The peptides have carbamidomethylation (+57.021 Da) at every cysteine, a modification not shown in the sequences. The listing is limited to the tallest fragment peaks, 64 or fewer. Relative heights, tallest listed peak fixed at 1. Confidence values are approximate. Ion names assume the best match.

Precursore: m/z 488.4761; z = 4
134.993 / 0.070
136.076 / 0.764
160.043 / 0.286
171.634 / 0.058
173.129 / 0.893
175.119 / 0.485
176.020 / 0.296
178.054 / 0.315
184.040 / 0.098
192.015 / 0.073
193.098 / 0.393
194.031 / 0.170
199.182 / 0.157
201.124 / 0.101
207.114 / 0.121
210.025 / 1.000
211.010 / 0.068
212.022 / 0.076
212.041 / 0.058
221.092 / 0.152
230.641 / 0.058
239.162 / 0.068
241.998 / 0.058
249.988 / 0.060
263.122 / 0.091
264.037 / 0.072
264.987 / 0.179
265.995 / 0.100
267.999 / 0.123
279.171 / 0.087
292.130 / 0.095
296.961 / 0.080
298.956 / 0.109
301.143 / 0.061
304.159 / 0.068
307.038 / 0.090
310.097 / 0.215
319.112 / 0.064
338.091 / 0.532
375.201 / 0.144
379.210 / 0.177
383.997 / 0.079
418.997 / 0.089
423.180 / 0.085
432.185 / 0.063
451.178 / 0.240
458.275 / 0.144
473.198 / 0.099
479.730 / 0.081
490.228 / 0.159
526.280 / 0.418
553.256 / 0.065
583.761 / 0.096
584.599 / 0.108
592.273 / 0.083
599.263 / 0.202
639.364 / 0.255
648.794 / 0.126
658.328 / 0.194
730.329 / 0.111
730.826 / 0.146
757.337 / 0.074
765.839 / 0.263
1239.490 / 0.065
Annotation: y1 +R at 175.119, y2 +E at 304.159, y3 +A at 375.201, y5 2+ +AD(na) at 292.130, y10 2+ at 599.263, y11 2+ +V at 648.794, y12 2+ +Y at 730.329, y13 2+ +A at 765.839, b2 +SL at 201.124, y13-NH3 2+ at 757.337, a2 at 173.129, immonium Y at 136.076, y12 2+ 13C at 730.826
Possible identities: {"SLGYAYVNFQQPADAER plus a sodium ion in place of a proton (+21.982 Da), site not determined": "high, 90%"}

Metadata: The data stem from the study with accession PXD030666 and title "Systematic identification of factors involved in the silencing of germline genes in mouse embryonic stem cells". Organism of origin: Mus musculus. The sample: material: embryonic stem cells; genotype: Usp7 knockout; treatment: anti-USP7 immunoprecipitation; extract: USP7 immunoprecipitate. Digested with trypsin. Run on Q Exactive Plus.